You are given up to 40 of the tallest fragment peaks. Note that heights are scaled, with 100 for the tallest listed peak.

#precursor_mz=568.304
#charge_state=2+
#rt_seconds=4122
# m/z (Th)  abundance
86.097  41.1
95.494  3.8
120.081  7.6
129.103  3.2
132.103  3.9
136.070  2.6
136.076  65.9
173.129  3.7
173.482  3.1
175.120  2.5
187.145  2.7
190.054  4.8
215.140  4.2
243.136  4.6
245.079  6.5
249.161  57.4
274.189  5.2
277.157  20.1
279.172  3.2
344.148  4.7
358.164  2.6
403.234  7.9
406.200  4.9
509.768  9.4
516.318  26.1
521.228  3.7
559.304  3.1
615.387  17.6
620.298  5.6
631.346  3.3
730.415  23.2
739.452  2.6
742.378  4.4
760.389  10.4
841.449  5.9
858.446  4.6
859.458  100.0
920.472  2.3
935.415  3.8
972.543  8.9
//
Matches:
* YIEDVIERV: near certain
Modifications: none
Chemical formula: C51H82N12O17
Calculated mass: 1134.5921 Da
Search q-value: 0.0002
Protein's organism: Homo sapiens
Precursor neutral mass: 1134.593 Da
What each peak is: y2 = 274.189, y3 = 403.234, y4 = 516.318, y5 = 615.387, y6 = 730.415, y7 = 859.458, y8 = 972.543, b2 = 277.157, b3 = 406.200, b4 = 521.228, b5 = 620.298, b8^2 = 509.768, y7-H2O = 841.449, a2 = 249.161, precursor-H2O^2 = 559.304, int(IE-CO) = 215.140, int(IE) = 243.136, int(ED) = 245.079, int(EDV) = 344.148, int(IED) = 358.164, imm L/I = 86.097, imm Y = 136.076

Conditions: The analysed material came from Homo sapiens. Recorded for this sample: run type: fraction series; strain: SK-N-MC expressing HLA-A*02:01; material: cells; health: Ewing sarcoma; treatment: interferon gamma; dose: 100 IU/mL; time: 24 h; extract: HLA class I peptides (bb7.2 immunoprecipitation); fraction: 2. The workflow contained no protease digestion step. How were the spectra acquired? On Orbitrap Fusion, using HCD.